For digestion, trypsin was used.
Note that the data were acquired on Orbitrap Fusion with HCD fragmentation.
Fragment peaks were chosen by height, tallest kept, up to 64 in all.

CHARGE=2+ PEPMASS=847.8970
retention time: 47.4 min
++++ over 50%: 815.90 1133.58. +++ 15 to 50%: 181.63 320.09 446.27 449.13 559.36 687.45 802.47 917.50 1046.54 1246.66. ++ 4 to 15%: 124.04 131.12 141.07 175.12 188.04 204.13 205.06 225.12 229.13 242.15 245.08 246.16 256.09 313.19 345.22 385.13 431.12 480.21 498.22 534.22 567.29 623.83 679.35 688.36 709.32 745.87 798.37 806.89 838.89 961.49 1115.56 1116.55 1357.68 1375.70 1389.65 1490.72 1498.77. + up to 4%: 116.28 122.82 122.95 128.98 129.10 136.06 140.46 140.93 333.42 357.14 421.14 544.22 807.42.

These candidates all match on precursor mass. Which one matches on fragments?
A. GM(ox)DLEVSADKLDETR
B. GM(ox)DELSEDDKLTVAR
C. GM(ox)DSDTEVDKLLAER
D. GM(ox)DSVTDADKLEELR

The answer is B.

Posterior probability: 99%
Peak labels: 1133.58 y10+; 815.90 parent-CH4SO++; 1246.66 y11+; 1046.54 y9+; 687.45 y6+; 917.50 y8+; 320.09 b3+; 802.47 y7+; 446.27 y4+; 449.13 b4+; 559.36 y5+; 175.12 y1+; 245.08 internal-DE; 1490.72 y13+; 205.06 b2+; 246.16 y2+; 256.09 b3-CH4SO+; 567.29 y10++; 623.83 y11++; 1115.56 y10-H2O+; 385.13 b4-CH4SO+; 345.22 y3+; 745.87 y13++; 688.36 y12++; 498.22 b5-CH4SO+; 679.35 y12-H2O++; 1375.70 y12+; 838.89 parent-H2O++; 1116.55 y10-NH3+; 1357.68 y12-H2O+; 141.07 b2-CH4SO+; 229.13 y2-NH3+; 431.12 b4-H2O+; 421.14 a4+